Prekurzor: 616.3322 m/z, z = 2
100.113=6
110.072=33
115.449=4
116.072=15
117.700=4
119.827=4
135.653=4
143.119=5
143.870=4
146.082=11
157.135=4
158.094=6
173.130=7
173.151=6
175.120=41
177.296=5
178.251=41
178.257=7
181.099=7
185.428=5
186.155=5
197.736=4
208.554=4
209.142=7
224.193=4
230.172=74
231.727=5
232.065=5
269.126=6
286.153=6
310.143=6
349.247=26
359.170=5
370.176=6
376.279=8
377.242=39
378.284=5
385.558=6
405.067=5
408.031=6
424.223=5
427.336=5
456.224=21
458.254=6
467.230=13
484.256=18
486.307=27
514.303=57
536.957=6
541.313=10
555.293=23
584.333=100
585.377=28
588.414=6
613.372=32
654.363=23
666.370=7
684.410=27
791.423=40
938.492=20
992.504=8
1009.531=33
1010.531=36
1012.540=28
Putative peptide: (tmt)-FHVAPM(ox)ER 0.98
Molecular formula: C52[13C]4H87N14[15N]O14S | Calculated monoisotopic mass: 1230.6382 Da | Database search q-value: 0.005 | From protein: CRISPR-associated helicase Cas3 (Dhaf_3933, B8FSG0) | Protein positions: 220-227 | Organism: Desulfitobacterium hafniense | Observed mass: 1230.650 Da
Matched peaks:
imm(H) 110.07
y1-NH3 158.09
y1 175.12
intact tag 230.17
y2-H2O 286.15
a1 349.25
b1 377.24
y4-CH4SO 484.26
a2 486.31
b2 514.30
y5-CH4SO 555.29
prec-CH4SO^2 584.33
a3 585.38
b3 613.37
y6-CH4SO 654.36
b4 684.41
y7-CH4SO 791.42

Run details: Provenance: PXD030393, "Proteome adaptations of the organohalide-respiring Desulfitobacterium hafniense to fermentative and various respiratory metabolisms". This one is from Desulfitobacterium hafniense DCB-2. Conditions of this sample: strain: DCB-2; material: cells; extract: OFF-Gel peptide fraction; fraction: 09. Proteolytic enzyme: trypsin. The instrument in this experiment was Orbitrap Fusion Lumos; ions were fragmented by HCD.